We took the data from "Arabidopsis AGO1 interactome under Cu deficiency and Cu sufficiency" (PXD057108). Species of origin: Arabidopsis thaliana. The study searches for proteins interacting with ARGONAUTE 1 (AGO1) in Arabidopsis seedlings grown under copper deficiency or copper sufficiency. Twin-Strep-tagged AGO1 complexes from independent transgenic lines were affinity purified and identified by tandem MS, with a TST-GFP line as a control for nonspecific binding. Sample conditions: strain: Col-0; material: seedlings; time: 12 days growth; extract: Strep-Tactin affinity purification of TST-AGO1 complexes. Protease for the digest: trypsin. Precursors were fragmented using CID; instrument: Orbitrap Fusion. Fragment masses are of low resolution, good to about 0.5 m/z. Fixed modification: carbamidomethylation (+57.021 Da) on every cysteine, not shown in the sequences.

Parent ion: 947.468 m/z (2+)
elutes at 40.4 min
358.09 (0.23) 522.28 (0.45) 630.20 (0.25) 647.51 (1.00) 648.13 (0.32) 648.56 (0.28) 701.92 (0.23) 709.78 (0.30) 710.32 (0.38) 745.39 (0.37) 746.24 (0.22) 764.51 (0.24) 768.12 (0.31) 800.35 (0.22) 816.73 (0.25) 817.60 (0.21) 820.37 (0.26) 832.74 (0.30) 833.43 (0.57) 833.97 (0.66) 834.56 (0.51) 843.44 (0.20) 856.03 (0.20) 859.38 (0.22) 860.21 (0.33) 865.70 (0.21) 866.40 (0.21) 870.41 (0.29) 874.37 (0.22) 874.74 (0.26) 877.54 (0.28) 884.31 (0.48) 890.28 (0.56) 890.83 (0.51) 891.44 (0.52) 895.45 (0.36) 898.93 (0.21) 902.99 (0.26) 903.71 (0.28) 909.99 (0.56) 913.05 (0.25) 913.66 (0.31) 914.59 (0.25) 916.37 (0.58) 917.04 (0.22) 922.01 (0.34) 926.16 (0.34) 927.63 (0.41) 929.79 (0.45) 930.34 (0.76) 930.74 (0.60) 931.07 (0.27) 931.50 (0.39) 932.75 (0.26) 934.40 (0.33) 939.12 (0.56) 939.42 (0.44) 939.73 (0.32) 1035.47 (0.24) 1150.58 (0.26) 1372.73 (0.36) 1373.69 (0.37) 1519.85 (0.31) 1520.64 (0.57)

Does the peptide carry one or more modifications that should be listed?
No, there is none to report.

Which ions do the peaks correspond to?
522.28 -> y4+ | 877.54 -> y7+ +NQI | 1035.47 -> y9+ +SA | 709.78 -> y12++ +RIN | 745.39 -> b6+ | 859.38 -> b7+ +N | 1372.73 -> b12+ | 1519.85 -> b13+ +F | 358.09 -> y3-NH3+ | 746.24 -> b6+ M+1 | 1373.69 -> b12+ M+1

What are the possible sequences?
TCVDRINSANQIFNNK - 0.99

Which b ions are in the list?
b6, b7, b12 and b13.

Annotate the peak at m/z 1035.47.
The ion at m/z 1035.47 is y9+, corresponding to the last 9 residues (SANQIFNNK), charge 1+.